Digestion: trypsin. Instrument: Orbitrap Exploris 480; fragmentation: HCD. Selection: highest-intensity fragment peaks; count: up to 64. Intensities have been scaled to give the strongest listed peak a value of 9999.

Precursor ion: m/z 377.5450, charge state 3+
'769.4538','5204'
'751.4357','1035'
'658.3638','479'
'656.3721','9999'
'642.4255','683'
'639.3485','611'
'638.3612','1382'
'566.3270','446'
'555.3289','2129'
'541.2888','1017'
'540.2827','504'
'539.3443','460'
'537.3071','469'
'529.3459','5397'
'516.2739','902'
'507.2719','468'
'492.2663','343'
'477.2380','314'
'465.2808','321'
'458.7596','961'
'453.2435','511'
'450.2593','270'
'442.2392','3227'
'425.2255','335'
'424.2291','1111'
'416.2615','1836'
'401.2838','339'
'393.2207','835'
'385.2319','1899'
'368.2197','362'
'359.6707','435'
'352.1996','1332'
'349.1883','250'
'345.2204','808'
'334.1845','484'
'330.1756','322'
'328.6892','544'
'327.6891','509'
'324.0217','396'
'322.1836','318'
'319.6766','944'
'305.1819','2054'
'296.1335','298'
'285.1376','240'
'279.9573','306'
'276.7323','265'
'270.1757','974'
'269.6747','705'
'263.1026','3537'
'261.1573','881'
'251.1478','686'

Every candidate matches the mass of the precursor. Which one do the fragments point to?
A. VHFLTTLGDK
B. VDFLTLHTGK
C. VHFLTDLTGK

B. Matched b and y ions stand at 1 for A, 9 for B and 2 for C.

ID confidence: very high
Assignments: LH internal = 251.1478; FL internal = 261.1573; DF internal = 263.1026; HTG internal = 296.1335; y3 = 305.1819; y6²⁺ = 328.6892; TLH-H2O internal = 334.1845; TLH internal = 352.1996; y7²⁺ = 385.2319; y4-H2O = 424.2291; y4 = 442.2392; TLHT internal = 453.2435; y8²⁺ = 458.7596; LTLH internal = 465.2808; y9-H2O²⁺ = 507.2719; y9²⁺ = 516.2739; y5-H2O = 537.3071; y5 = 555.3289; y6-H2O = 638.3612; y6-NH3 = 639.3485; y6 = 656.3721; y7-H2O = 751.4357; y7 = 769.4538